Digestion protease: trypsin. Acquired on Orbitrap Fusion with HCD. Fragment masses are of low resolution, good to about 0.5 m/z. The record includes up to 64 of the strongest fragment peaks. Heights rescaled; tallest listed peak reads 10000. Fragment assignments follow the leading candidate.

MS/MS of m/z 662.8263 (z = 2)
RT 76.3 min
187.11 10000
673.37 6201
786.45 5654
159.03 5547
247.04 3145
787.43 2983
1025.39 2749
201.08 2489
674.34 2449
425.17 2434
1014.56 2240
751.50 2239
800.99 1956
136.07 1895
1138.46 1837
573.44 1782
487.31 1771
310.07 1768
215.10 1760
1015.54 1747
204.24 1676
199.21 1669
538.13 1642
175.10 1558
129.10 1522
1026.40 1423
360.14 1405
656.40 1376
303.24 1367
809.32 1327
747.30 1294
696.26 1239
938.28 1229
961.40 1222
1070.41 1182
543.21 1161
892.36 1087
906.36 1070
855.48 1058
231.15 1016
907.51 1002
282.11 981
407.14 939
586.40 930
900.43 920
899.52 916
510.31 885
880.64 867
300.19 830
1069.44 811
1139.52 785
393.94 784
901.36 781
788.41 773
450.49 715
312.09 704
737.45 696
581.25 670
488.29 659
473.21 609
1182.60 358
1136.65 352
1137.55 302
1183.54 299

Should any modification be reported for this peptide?
Yes. Reportable: oxidation on M9.

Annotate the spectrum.
204.24 (y2+ +GK), 303.24 (y3+ +V), 581.25 (y5+ +MM[Oxidation]), 696.26 (y6+ +D), 809.32 (y7+ +L), 938.28 (y8+ +E), 1025.39 (y9+ +S), 1138.46 (y10+ +L), 187.11 (b2+ +SV), 300.19 (b3+ +L), 129.10 (y1-H2O+), 282.11 (b3-H2O+), 159.03 (a2+), 1026.40 (y9+ M+1), 1139.52 (y10+ M+1)

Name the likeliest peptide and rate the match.
SVLSELDMM[Oxidation]VGK (85%); alternatively SVLSELDM[Oxidation]MVGK (15%)